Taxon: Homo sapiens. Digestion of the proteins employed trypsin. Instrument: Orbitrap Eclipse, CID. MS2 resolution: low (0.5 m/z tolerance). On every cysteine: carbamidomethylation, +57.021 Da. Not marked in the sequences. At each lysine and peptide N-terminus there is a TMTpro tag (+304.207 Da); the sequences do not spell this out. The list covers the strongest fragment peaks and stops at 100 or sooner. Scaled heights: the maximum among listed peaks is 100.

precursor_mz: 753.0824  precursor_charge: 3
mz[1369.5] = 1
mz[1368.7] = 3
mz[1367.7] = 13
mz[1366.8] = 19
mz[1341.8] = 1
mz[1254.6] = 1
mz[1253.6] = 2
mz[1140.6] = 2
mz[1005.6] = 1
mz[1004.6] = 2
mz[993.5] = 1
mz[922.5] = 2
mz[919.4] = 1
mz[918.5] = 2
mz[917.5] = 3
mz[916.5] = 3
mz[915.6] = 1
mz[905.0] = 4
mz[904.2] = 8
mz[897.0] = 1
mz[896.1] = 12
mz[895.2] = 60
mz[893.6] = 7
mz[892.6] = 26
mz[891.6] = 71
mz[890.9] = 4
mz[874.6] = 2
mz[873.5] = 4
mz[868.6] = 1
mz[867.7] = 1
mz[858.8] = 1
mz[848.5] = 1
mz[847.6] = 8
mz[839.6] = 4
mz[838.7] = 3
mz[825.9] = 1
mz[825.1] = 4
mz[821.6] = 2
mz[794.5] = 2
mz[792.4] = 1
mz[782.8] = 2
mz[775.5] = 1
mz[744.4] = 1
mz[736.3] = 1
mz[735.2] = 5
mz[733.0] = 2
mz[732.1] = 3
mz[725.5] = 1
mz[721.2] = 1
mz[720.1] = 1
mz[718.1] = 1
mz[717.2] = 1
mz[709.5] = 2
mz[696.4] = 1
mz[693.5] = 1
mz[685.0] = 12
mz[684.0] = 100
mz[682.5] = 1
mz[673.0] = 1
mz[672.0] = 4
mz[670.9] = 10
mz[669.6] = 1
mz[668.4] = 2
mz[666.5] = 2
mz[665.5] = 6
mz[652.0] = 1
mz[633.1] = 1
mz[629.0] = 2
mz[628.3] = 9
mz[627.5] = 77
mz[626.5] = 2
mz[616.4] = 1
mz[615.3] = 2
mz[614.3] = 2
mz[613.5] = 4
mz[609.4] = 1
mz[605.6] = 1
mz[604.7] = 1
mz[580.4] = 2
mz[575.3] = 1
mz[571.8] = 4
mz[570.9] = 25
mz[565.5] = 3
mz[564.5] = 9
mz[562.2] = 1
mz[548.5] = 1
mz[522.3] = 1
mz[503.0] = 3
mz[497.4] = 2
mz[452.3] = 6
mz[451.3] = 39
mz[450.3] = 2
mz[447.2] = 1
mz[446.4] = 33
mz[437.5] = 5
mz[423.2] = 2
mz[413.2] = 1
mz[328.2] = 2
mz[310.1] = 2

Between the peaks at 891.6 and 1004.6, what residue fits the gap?
Difference 113.0, in line with leucine or isoleucine (L/I) (residue mass 113.1).

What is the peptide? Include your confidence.
MEEVEAM[+15.9949]LLPETLK
Estimated confidence: 0.99
Other candidates: none close

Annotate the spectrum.
446.4 y5(2+), 451.3 y1, 452.3 y1 isotope, 503.0 y6(2+), 564.5 y2, 565.5 y2 isotope, 570.9 b7(2+), 627.5 b8(2+), 665.5 y3, 666.5 y3 isotope, 684.0 b9(2+), 873.5 y5-H2O, 891.6 y5, 892.6 y5 isotope, 895.2 b13-H2O(2+), 904.2 b13(2+), 1004.6 y6, 1005.6 y6 isotope, 1366.8 b9, 1367.7 b9 isotope